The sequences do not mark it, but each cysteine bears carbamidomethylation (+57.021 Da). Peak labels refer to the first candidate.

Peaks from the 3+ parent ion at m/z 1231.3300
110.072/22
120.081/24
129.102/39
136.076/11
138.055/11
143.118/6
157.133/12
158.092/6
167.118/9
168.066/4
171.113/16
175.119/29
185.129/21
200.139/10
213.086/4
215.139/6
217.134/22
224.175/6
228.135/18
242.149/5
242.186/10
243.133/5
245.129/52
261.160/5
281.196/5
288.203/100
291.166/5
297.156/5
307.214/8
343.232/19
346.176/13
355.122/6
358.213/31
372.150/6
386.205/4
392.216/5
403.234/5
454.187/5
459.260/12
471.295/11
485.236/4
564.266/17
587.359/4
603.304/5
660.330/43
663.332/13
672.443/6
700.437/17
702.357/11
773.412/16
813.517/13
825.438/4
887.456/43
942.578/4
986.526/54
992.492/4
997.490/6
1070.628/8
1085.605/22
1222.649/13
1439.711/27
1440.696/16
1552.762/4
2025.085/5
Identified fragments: 175.119 = y1, 288.203 = y2, 403.234 = y3, 603.304 = y5, 660.330 = y6, 773.412 = y7, 887.456 = y8, 986.526 = y9, 1085.605 = y10, 1222.649 = y11, 1439.711 = y13, 1552.762 = y14, 242.186 = b2, 343.232 = b3, 587.359 = b5, 700.437 = b6, 813.517 = b7, 471.295 = b8(2+), 1070.628 = b9, 158.092 = y1-NH3, 386.205 = y3-NH3, 224.175 = b2-H2O, 672.443 = a6, 143.118 = internal IG-CO, 157.133 = internal LA-CO, 171.113 = internal IG, 185.129 = internal LA, 200.139 = internal NL-CO, 215.139 = internal LT, 217.134 = internal PF-CO, 228.135 = internal NL, 242.149 = internal IQ, 245.129 = internal PF, 261.160 = internal FI, 346.176 = internal TPF, 358.213 = internal PFI, 372.150 = internal QEN, 454.187 = internal GCHV, 459.260 = internal LTPF, 485.236 = internal IQEN, 110.072 = imm(H), 120.081 = imm(F)
Proposed peptide: KLTPFIIQENLNLALNSASAIGCHVVNIGAEDLR selected as M+1
Match confidence: 85%
PTMs: only the fixed ones
Bonds covered: 19 of 33
From protein: Plastin-3 (PLS3, P13797)
Precursor neutral mass: 3690.968 Da (M+1 peak)

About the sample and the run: Derived from Homo sapiens. Sample conditions: material: fibroblast cells; treatment: interleukin 1-beta; extract: nuclear protein fraction; method: data-dependent LC-MS/MS, Q Exactive, label-free. The peptides come from proteins digested with trypsin. The fragments were produced by HCD.